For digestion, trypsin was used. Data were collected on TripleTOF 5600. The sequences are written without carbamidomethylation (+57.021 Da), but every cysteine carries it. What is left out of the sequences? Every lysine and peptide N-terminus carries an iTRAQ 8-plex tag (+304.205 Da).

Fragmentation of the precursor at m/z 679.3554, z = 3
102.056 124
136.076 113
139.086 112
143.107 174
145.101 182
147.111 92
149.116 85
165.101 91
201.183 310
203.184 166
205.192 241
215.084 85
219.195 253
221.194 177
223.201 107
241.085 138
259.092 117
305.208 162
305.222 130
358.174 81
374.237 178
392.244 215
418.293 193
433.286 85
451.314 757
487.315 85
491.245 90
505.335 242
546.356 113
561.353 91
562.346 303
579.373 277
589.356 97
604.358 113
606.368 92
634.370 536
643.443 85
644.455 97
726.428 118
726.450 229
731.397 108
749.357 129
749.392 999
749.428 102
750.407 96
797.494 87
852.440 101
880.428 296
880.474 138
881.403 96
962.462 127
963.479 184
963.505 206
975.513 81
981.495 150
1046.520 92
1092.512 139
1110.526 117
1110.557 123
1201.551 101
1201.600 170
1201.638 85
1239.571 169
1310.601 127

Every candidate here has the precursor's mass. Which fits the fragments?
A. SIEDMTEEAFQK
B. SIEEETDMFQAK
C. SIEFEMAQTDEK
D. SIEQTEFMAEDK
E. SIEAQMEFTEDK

Best fit: A

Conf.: very high
Ion assignments:
mz,ion
451.314,y1
579.373,y2
726.450,y3
797.494,y4
392.244,b1
505.335,b2
634.370,b3
749.392,b4
880.428,b5
981.495,b6
1110.526,b7
1239.571,b8
1310.601,b9
562.346,y2-NH3
487.315,b2-H2O
731.397,b4-H2O
963.479,b6-H2O
1092.512,b7-H2O
606.368,a3
852.440,a5
259.092,int. EE
102.056,imm E